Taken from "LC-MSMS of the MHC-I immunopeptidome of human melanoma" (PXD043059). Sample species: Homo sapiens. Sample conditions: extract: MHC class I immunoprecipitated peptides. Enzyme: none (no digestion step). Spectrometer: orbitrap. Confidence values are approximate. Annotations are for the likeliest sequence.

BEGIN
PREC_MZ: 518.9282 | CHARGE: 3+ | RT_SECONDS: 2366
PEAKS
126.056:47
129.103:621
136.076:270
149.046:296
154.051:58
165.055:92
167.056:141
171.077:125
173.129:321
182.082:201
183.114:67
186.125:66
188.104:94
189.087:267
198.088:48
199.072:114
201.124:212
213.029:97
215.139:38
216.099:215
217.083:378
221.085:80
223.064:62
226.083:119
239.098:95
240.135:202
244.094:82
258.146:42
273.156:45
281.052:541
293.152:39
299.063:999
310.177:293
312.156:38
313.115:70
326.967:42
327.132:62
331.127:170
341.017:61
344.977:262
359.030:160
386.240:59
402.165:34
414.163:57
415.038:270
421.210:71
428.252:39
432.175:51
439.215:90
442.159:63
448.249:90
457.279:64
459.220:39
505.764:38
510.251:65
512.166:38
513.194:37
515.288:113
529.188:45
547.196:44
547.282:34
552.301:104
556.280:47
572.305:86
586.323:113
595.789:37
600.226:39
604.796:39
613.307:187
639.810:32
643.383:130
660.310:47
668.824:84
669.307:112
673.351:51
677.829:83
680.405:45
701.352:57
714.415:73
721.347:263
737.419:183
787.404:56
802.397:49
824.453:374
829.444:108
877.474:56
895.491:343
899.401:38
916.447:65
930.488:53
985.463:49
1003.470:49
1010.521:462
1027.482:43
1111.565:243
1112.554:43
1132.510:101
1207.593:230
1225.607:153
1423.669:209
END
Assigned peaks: 136.076 = imm Y, 173.129 = a2, 182.082 = y1, 183.114 = b2-H2O, 198.088 = int ASG-H2O, 201.124 = b2, 216.099 = int ASG, 273.156 = int SGK, 293.152 = y2-NH3, 310.177 = y2, 312.156 = b3-H2O, 313.115 = int SEN-H2O, 331.127 = int SEN, 386.240 = int SGKI, 402.165 = int NTDA, 421.210 = y3-H2O, 428.252 = int GKIE, 432.175 = int SENT, 439.215 = y3, 448.249 = y8²⁺, 505.764 = y9²⁺, 547.282 = y10-H2O²⁺, 552.301 = y4, 556.280 = y10²⁺, 604.796 = y11-NH3²⁺, 613.307 = y11²⁺, 668.824 = y12-H2O²⁺, 677.829 = y12²⁺, 680.405 = y5, 721.347 = y13²⁺, 737.419 = y6, 824.453 = y7, 877.474 = y8-H2O, 895.491 = y8, 985.463 = b10-H2O, 1003.470 = b10, 1010.521 = y9, 1111.565 = y10, 1207.593 = y11-H2O, 1225.607 = y11, 1423.669 = y13-H2O
Peptide call: ISENTDASGKIEKY
Confidence: 0.99
Mods: none
Elemental formula: C66H107N17O26
Theoretical neutral mass: 1553.7573 Da
Precursor error: +3.5 ppm
Intensity explained: 43%
Backbone bonds with an ion: 13 of 13
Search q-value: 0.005
Protein match: LIM domain and actin-binding protein 1 (LIMA1, Q9UHB6)
Residues: 177-190
Protein's organism: Homo sapiens